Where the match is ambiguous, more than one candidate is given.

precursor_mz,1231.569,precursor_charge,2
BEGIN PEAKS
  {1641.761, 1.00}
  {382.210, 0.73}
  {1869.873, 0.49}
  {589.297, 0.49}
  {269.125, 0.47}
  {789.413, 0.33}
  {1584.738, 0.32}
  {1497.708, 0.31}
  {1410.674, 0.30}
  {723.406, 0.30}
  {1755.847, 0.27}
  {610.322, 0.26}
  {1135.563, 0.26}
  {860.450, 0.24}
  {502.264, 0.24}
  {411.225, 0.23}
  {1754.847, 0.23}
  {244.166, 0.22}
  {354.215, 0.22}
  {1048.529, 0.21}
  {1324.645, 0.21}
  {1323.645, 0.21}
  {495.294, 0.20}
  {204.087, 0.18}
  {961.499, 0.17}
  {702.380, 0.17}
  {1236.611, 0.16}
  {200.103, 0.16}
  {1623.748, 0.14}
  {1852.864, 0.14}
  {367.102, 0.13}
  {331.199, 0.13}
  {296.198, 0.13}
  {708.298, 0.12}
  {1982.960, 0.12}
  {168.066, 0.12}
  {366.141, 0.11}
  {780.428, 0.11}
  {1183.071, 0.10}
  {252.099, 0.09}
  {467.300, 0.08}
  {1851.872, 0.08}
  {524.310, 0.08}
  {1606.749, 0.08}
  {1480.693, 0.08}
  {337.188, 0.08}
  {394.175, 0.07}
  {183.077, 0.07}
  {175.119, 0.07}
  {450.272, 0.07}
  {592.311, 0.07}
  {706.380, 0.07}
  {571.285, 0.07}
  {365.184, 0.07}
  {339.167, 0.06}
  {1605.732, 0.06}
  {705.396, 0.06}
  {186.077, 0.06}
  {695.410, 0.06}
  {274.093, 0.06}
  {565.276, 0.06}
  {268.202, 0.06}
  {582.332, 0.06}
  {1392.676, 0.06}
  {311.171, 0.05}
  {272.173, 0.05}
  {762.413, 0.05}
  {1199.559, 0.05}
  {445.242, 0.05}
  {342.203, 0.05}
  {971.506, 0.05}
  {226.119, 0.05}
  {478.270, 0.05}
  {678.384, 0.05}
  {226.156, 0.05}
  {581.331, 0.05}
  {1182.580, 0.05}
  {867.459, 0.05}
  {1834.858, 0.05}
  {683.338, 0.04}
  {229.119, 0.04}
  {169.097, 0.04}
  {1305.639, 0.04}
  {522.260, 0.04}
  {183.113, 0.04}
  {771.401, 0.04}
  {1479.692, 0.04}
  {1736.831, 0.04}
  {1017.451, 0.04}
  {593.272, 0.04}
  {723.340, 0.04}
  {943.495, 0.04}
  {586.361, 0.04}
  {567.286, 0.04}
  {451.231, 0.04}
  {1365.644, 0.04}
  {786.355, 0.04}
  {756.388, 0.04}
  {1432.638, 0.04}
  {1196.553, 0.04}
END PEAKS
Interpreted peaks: 244.166: y2 +PK; 331.199: y3 +S; 445.242: y4 +N; 502.264: y5 +G; 589.297: y6 +S; 702.380: y7 +L; 789.413: y8 +S; 860.450: y9 +A; 961.499: y10 +T; 1048.529: y11 +S; 1135.563: y12 +S; 1236.611: y13 +T; 1323.645: y14 +S; 1410.674: y15 +S; 1497.708: y16 +S; 1584.738: y17 +S; 1641.761: y18 +G; 1754.847: y19 +L; 1869.873: y20 +D; 1982.960: y21 +I; 200.103: b2 +AQ; 367.102: b3 +S[Phospho]; 593.272: b5 +LI; 708.298: b6 +D; 226.156: y2-H2O; 571.285: y6-H2O; 771.401: y8-H2O; 943.495: y10-H2O; 1305.639: y14-H2O; 1392.676: y15-H2O; 1479.692: y16-H2O; 1480.693: y16-NH3; 1623.748: y18-H2O; 1736.831: y19-H2O; 1851.872: y20-H2O; 183.077: b2-NH3; 269.125: b3-H3PO4; 382.210: b4-H3PO4; 495.294: b5-H3PO4; 610.322: b6-H3PO4; 723.406: b7-H3PO4; 780.428: b8-H3PO4; 867.459: b9-H3PO4; 565.276: a5; 1182.580: precursor-H3PO4++; 229.119: internal-ID; 342.203: internal-LID; 394.175: internal-S[Phospho]LI; 1183.071: precursor-H3PO4++ M+1; 1324.645: y14 M+1; 1755.847: y19 M+1; 1852.864: y20-H2O M+1
Hits:
#1 AQS[Phospho]LIDLGSSSSTSSTASLSGNSPK	99%
Cleavages seen: 22 of 24

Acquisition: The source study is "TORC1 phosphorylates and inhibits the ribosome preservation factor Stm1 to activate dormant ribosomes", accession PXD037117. Organisms in this study: Saccharomyces cerevisiae and Homo sapiens. Conditions of this sample: extract: phosphopeptides (Fe(III)-IMAC enrichment). The instrument was Orbitrap Fusion Lumos.